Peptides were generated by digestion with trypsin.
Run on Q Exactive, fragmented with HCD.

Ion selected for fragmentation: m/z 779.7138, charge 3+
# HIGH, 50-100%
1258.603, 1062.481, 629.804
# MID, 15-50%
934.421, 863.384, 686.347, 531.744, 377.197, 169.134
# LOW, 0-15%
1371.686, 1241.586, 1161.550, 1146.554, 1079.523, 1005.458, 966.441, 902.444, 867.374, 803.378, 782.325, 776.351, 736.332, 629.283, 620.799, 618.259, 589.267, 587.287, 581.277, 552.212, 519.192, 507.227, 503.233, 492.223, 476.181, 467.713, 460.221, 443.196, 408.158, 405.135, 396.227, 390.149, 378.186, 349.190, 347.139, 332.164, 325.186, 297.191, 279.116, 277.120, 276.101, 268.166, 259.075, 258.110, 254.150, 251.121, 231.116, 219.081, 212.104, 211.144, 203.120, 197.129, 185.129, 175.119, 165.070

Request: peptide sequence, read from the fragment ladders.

The uncharged mass of the precursor at m/z 779.7138 (3+) is 2336.120 Da.

y series, read from the C-terminus, beginning at water plus a proton (19.018):
y1 175.119: +156.101 = R
y3 377.197: +202.078 = a gap consistent with A + M, or D + S, or T + T
y4 492.223: +115.026 = D
y5 629.283: +137.060 = H
y6 776.351: +147.068 = F
y7 863.384: +87.033 = S
y8 934.421: +71.037 = A
y9 1005.458: +71.037 = A
y10 1062.481: +57.023 = G
y11 1161.550: +99.069 = V
y12 1258.603: +97.053 = P
y13 1371.686: +113.083 = L/I
Gap from the last y ion to MH+: 965.44 = a gap, left open

b ions in order from the N-terminus, measured from a proton (1.007):
b2 185.129: +184.122 = a gap consistent with A + L/I
b3 332.164: +147.035 = M(+15.99)
b4 460.221: +128.057 = Q
b5 589.267: +129.046 = E
b6 736.332: +147.065 = F
b7 867.374: +131.042 = M
b8 966.441: +99.067 = V
b9 1079.523: +113.082 = L/I

Combined: (184.122 Da)M[Oxidation]QEFMVLPVGAASFHD(202.078 Da)R. These steps give only the mass of each gap. I and L are not distinguished.

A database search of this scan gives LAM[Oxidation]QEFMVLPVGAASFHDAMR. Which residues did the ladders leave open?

Gap 184.122 -> LA (184.121)
Gap 202.078 -> AM (202.078)
The whole peptide comes to 2336.112 Da, against 2336.120 measured.

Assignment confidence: secure
Fragment annotation: 169.134 (int(PV-CO)) | 175.119 (y1) | 185.129 (b2) | 197.129 (int(PV)) | 203.120 (int(MV-CO)) | 211.144 (int(LP)) | 219.081 (int(AM[Oxidation])) | 231.116 (int(MV)) | 251.121 (int(FM-CO)) | 254.150 (int(PVG)) | 258.110 (int(QE)) | 268.166 (b3-CH4SO) | 276.101 (int(M[Oxidation]Q)) | 277.120 (int(EF)) | 279.116 (int(FM)) | 325.186 (int(PVGA)) | 332.164 (b3) | 347.139 (int(AM[Oxidation]Q)) | 377.197 (y3) | 378.186 (int(FMV)) | 390.149 (int(EFM-H2O)) | 396.227 (b4-CH4SO) | 408.158 (int(EFM)) | 443.196 (b4-NH3) | 460.221 (b4) | 467.713 (y8 2+) | 476.181 (int(AM[Oxidation]QE)) | 492.223 (y4) | 503.233 (y9 2+) | 507.227 (int(EFMV)) | 531.744 (y10 2+) | 552.212 (int(M[Oxidation]QEF)) | 581.277 (y11 2+) | 589.267 (b5) | 620.799 (y12-H2O 2+) | 629.283 (y5) | 629.804 (y12 2+) | 686.347 (y13 2+) | 736.332 (b6) | 776.351 (y6) | 803.378 (b7-CH4SO) | 863.384 (y7) | 867.374 (b7) | 902.444 (b8-CH4SO) | 934.421 (y8) | 966.441 (b8) | 1005.458 (y9) | 1062.481 (y10) | 1079.523 (b9) | 1161.550 (y11) | 1258.603 (y12) | 1371.686 (y13)